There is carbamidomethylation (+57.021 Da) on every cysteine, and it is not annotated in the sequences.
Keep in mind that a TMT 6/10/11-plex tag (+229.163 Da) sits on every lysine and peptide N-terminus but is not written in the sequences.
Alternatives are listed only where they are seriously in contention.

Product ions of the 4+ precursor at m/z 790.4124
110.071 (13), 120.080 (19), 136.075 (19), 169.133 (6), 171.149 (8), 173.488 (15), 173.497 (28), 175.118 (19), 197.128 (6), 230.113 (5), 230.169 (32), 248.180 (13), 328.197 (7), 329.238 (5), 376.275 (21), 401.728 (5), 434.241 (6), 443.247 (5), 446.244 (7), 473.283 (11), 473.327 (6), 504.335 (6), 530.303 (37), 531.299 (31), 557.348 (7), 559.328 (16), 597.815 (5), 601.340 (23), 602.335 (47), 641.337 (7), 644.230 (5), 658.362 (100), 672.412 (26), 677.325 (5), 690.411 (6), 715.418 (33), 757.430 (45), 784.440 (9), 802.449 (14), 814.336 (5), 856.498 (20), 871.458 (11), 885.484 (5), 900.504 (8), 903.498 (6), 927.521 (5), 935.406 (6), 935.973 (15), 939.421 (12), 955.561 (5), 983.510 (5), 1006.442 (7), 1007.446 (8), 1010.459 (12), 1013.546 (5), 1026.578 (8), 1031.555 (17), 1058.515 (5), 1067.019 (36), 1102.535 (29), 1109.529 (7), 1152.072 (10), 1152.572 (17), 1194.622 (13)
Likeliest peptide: VSDAISTQYPVVDHEFDAVVVGAGGAGLR (confident)
Mods: only the fixed ones; Formula: C137[13C]4H221N36[15N]O45; Monoisotopic mass: 3157.6247 Da; Mass error: -1.3 ppm; Backbone bonds with an ion: 19 of 28; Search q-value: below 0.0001
Peak identities:
658.362 → y8
602.335 → b4
757.430 → y9
530.303 → y6
1067.019 → b17^2
715.418 → b5
230.169 → whole tag
531.299 → b3
1102.535 → b18^2
601.340 → y7
856.498 → y10
175.118 → y1
136.075 → imm(Y)
120.080 → imm(F)
1031.555 → b8
1152.572 → b19^2 isotope
935.973 → b15^2
802.449 → b6
1194.622 → b9
110.071 → imm(H)
473.283 → y5
871.458 → b14^2
1152.072 → b19^2
784.440 → b6-H2O
328.197 → y3-NH3
641.337 → y8-NH3
197.128 → internal PV
903.498 → b7
169.133 → internal PV-CO
1013.546 → b8-H2O
230.113 → internal TQ
1058.515 → b17-NH3^2
885.484 → b7-H2O
677.325 → internal PVVDHE
955.561 → y11
329.238 → b1

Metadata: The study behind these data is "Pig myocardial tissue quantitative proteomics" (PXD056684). The sample is from Sus scrofa domesticus. Recorded for this sample: strain: Large White; material: myocardial tissue. Proteolytic enzyme: trypsin. These are HCD spectra acquired on Orbitrap Fusion.